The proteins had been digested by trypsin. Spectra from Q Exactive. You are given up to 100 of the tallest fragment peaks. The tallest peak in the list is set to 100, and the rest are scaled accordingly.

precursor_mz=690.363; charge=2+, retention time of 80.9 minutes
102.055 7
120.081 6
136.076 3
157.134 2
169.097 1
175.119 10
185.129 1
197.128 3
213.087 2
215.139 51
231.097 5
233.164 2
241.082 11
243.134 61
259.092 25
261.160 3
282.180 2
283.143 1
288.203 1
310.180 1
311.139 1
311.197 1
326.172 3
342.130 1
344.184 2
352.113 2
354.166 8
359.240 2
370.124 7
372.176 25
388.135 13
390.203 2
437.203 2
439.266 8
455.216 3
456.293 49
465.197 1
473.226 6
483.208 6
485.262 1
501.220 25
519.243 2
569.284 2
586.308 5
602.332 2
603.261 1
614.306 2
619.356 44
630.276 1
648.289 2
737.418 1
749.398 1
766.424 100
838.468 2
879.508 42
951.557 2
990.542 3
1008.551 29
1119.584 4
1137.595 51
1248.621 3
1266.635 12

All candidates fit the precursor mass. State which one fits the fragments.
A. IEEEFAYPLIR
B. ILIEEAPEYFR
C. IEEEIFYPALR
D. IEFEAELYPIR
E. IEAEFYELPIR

The answer is C, IEEEIFYPALR. Matched b and y ions stand at 10 for A, 3 for B, 15 for C, 8 for D and 5 for E.

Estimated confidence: 99%
Peak assignments: 102.055 [imm(E)]; 120.081 [imm(F)]; 136.076 [imm(Y)]; 157.134 [int AL-CO]; 169.097 [int PA]; 175.119 [y_1]; 185.129 [int AL]; 215.139 [a_2]; 231.097 [int EE-CO]; 233.164 [int IF-CO]; 241.082 [int EE-H2O]; 243.134 [b_2]; 259.092 [int EE]; 261.160 [int IF]; 282.180 [int PAL]; 283.143 [int FY-CO]; 288.203 [y_2]; 310.180 [y_5++]; 311.139 [int FY]; 344.184 [a_3]; 354.166 [b_3-H2O]; 359.240 [y_3]; 370.124 [int EEE-H2O]; 372.176 [b_3]; 388.135 [int EEE]; 390.203 [int EIF]; 439.266 [y_4-NH3]; 456.293 [y_4]; 473.226 [a_4]; 483.208 [b_4-H2O]; 501.220 [b_4]; 519.243 [int EEIF]; 586.308 [a_5]; 602.332 [y_5-NH3]; 614.306 [b_5]; 619.356 [y_5]; 749.398 [y_6-NH3]; 766.424 [y_6]; 879.508 [y_7]; 990.542 [y_8-H2O]; 1008.551 [y_8]; 1119.584 [y_9-H2O]; 1137.595 [y_9]; 1248.621 [y_10-H2O]; 1266.635 [y_10]